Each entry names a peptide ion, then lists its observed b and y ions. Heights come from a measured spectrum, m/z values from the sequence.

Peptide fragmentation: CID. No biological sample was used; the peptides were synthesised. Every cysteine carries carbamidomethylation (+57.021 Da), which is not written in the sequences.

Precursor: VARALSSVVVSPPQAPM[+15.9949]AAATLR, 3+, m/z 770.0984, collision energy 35
327.214 1 b3
389.251 1 y3
392.737 2 b8++
442.272 4 b9++
460.288 2 y4
491.806 6 b10++
531.325 2 y5
535.322 6 b11++
583.848 4 b12++
602.362 1 y6
620.329 100 y12++
663.845 31 y13++
685.399 3 b7
696.404 2 b14++
713.380 6 y14++
731.922 1 b15++
749.397 18 y7
762.914 13 y15++
784.468 5 b8
812.448 2 y16++
846.450 9 y8
855.964 2 y17++
883.536 8 b9
899.480 8 y18++
917.487 3 y9
925.004 2 b19++
956.022 5 y19++
960.522 1 b20++
982.604 15 b10
991.541 18 y20++
1069.591 7 y21++
1069.636 40 b11
1105.110 5 y22++
1142.599 8 y11
1239.651 11 y12
1326.683 5 y13

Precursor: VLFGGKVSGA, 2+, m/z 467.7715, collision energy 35
213.160 37 b2
234.108 1 y3
360.228 9 b3
361.695 28 y8++
417.250 4 b4
418.237 3 y9++
423.248 2 b9++
518.293 6 y6
575.315 22 y7
701.434 3 b7
722.383 100 y8
788.466 2 b8
835.467 1 y9

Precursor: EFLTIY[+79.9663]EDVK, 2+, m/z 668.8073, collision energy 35
246.181 5 y2
277.118 8 b2
361.208 4 y3
390.202 9 b3
423.686 2 y6++
474.210 14 y7++
490.251 8 y4
491.250 8 b4
530.752 19 y8++
604.334 15 b5
733.280 100 y5
846.365 59 y6
847.364 11 b6
947.412 67 y7
976.406 1 b7
1060.496 18 y8
1091.433 5 b8
1190.502 6 b9
1207.565 2 y9

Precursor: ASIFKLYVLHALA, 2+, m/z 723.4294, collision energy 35
272.160 5 b3
330.708 1 b6++
393.729 2 y7++
411.235 26 y4
412.239 3 b7++
419.229 5 b4
450.271 3 y8++
514.319 4 y9++
518.315 4 b9++
524.319 26 y5
547.324 3 b5
586.845 22 b10++
587.853 41 y10++
622.364 100 b11++
623.388 29 y6
644.395 12 y11++
660.408 24 b6
678.906 85 b12++
687.911 33 y12++
786.451 8 y7
823.471 14 b7
899.535 14 y8
922.540 20 b8
1027.630 5 y9
1035.624 21 b9
1172.683 4 b10
1174.698 3 y10
1243.720 2 b11

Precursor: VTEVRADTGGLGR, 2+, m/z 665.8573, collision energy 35
330.166 2 b3
345.224 1 y3
402.246 2 y4
429.234 2 b4
451.744 2 y9++
459.267 5 y5
493.749 1 b10++
501.278 78 y10++
560.315 100 y6
565.799 3 y11++
578.801 1 b12++
585.336 7 b5
616.323 3 y12++
656.373 48 b6
675.342 6 y7
746.379 15 y8
771.400 91 b7
872.447 3 b8
929.469 3 b9
986.490 5 b10
1099.574 6 b11
1156.596 8 b12

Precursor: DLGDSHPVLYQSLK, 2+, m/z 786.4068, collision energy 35
229.118 1 b2
260.197 1 y2
347.229 5 y3
361.659 2 b7++
401.167 2 b4
425.755 4 y7++
474.282 3 y8++
475.287 3 y4
488.199 2 b5
542.811 8 y9++
586.327 25 y10++
625.258 36 b6
638.351 12 y5
643.841 9 y11++
656.812 2 b12++
672.351 28 y12++
713.354 2 b13++
722.310 4 b7
728.893 52 y13++
751.435 15 y6
821.379 7 b8
850.503 4 y7
934.463 12 b9
947.556 100 y8
1084.615 12 y9
1097.526 8 b10
1171.647 7 y10
1225.585 5 b11
1286.674 1 y11
1312.617 3 b12
1343.695 3 y12
1425.701 6 b13